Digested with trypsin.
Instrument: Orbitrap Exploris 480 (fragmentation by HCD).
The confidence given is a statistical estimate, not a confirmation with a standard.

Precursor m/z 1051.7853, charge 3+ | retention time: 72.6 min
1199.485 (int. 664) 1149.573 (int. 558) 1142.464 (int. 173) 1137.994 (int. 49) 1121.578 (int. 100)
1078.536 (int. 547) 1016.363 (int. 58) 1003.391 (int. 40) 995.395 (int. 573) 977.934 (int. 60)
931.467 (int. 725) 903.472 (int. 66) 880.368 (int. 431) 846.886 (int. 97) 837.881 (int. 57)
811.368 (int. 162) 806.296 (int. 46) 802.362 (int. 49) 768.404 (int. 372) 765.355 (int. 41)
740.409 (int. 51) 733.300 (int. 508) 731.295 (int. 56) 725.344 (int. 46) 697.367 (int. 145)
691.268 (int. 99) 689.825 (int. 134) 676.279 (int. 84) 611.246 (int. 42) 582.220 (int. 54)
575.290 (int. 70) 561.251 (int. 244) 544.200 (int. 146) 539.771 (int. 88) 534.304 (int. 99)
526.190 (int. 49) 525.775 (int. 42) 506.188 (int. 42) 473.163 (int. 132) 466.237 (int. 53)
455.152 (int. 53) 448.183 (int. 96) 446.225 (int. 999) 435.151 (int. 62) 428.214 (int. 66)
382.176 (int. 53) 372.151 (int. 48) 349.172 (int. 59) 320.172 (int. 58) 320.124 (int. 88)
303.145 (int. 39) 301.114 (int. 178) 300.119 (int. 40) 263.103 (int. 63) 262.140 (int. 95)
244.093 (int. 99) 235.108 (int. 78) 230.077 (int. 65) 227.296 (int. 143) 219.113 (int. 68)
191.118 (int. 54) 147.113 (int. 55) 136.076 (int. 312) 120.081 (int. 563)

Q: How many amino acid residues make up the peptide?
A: The peptide has 29 residues.

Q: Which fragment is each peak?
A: 120.081: immonium F; 136.076: immonium Y; 147.113: y1; 191.118: FA-CO internal; 219.113: FA internal; 230.077: GGD internal; 235.108: YA internal; 244.093: GDA internal; 262.140: y2; 263.103: FD internal; 300.119: DPS internal; 301.114: AGGD internal; 303.145: b2-NH3; 320.124: FDG internal; 320.172: b2; 349.172: y3; 382.176: AYF internal; 428.214: y4-H2O; 435.151: DGFD internal; 446.225: y4; 466.237: b7²⁺; 534.304: b4; 539.771: b8²⁺; 561.251: y5; 575.290: b9²⁺; 676.279: y6; 689.825: b12²⁺; 697.367: b5; 725.344: b13²⁺; 731.295: y13²⁺; 733.300: y7; 740.409: a6; 768.404: b6; 802.362: b15-H2O²⁺; 811.368: b15²⁺; 837.881: b16-H2O²⁺; 846.886: b16²⁺; 880.368: y8; 903.472: a7; 931.467: b7; 977.934: b18²⁺; 995.395: y9; 1078.536: b8; 1121.578: a9; 1142.464: y10; 1149.573: b9; 1199.485: y11

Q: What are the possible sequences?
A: YRLTYAYFAGGDAGDAFDGFDFGDDPSDK (prob. 99%)

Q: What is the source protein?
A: Fibrinogen gamma chain (FGG, P02679), residues 300 to 328.

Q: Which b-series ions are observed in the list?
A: b2, b4, b5, b6, b7, b8, b9, b12, b13, b15, b16 and b18.

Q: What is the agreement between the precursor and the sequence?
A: The calculated m/z equals 1051.7843; accordingly, the error equals +0.9 ppm.

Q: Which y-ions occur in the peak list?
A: y1, y2, y3, y4, y5, y6, y7, y8, y9, y10, y11 and y13.